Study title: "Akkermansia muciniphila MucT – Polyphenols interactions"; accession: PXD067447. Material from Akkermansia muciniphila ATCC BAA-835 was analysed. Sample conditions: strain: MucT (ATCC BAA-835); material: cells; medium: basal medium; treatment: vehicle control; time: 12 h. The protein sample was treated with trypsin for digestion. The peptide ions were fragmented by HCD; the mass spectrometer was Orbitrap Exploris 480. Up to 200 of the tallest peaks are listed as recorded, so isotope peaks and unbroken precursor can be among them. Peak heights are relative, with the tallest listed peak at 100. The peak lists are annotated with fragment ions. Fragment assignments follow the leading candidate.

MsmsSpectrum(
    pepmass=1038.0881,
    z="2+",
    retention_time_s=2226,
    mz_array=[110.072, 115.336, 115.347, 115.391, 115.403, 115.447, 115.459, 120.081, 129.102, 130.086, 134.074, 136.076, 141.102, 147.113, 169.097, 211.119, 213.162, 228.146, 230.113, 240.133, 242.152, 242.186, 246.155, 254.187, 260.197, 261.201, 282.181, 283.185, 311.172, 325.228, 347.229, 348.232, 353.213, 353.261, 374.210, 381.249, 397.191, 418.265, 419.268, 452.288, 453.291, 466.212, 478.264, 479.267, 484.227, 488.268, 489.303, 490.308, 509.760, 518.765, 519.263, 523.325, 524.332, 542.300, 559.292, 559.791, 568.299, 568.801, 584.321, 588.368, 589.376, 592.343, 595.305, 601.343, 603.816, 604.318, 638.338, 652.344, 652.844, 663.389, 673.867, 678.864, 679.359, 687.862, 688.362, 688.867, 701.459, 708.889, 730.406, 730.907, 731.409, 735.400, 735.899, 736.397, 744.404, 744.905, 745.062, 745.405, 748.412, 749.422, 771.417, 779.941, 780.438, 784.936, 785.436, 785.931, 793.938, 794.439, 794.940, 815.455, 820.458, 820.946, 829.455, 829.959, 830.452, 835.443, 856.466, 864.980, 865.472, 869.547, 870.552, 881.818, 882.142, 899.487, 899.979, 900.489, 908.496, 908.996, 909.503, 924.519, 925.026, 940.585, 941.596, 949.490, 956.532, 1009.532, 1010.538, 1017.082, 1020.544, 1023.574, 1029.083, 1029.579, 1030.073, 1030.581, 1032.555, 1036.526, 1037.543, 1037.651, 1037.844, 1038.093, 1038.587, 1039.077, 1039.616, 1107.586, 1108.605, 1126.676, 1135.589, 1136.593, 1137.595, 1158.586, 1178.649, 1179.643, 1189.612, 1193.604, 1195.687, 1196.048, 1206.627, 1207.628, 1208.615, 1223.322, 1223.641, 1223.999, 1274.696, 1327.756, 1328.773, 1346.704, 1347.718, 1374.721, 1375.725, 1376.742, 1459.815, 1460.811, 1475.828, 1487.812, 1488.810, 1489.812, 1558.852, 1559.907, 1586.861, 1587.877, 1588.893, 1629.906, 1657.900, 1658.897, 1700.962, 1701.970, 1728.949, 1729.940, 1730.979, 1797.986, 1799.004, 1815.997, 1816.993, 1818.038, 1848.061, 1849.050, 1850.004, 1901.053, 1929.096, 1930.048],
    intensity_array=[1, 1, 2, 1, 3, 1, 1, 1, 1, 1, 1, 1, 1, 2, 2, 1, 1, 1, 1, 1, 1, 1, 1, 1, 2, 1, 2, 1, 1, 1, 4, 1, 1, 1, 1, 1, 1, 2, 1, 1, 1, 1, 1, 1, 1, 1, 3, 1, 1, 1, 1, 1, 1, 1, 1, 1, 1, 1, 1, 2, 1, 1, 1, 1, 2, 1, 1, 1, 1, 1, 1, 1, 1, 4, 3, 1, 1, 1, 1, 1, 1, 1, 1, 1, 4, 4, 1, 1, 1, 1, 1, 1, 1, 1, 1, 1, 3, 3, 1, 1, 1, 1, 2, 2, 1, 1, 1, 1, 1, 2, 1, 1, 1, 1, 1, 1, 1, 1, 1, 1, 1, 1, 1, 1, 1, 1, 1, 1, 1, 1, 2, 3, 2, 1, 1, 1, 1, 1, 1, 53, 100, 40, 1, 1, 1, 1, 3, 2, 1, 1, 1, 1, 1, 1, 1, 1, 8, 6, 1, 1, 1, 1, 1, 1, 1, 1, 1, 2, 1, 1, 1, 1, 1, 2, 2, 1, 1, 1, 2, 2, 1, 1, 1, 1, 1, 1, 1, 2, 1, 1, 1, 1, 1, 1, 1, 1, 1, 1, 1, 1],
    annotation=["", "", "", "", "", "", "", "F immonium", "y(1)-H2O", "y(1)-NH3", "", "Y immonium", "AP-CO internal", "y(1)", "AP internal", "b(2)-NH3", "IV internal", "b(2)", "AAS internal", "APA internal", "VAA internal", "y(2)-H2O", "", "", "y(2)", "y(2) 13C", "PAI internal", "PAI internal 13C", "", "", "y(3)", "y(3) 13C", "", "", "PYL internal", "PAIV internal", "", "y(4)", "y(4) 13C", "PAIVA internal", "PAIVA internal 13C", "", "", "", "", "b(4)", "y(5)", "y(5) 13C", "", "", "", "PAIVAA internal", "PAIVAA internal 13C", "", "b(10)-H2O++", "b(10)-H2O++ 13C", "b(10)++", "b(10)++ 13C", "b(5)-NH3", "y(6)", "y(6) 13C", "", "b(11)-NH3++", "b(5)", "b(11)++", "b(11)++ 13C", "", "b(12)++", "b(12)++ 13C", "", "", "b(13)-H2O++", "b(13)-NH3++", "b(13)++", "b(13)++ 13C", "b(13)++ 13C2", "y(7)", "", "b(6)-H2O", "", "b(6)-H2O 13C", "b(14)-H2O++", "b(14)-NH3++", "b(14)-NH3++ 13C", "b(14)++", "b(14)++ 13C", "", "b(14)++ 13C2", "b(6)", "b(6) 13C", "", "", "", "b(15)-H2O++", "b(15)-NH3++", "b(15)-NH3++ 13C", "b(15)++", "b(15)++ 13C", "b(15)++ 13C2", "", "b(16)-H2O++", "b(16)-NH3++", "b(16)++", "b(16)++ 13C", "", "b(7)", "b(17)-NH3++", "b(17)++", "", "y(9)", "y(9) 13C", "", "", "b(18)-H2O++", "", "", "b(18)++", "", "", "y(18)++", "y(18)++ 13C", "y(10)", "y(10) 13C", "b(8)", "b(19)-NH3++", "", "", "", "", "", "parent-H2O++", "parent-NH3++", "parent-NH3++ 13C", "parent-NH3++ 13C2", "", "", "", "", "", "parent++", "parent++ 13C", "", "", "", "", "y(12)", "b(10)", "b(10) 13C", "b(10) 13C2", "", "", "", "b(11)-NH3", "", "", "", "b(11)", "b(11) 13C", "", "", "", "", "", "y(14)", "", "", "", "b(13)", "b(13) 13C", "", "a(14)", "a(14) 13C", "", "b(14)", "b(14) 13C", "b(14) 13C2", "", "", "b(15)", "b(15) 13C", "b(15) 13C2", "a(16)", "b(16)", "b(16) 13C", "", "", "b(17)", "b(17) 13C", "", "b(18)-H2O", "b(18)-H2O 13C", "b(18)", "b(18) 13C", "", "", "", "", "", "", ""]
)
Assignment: ARPYLFSNSVAPAIVAASIK, probability 99%
Mods: none
Backbone bonds with an ion: 16 of 19
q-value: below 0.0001
Source protein: 2-amino-3-ketobutyrate coenzyme A ligase (kbl, B2ULD3)
Residues: 269-288
Protein's organism: Akkermansia muciniphila
Precursor neutral mass: 2074.162 Da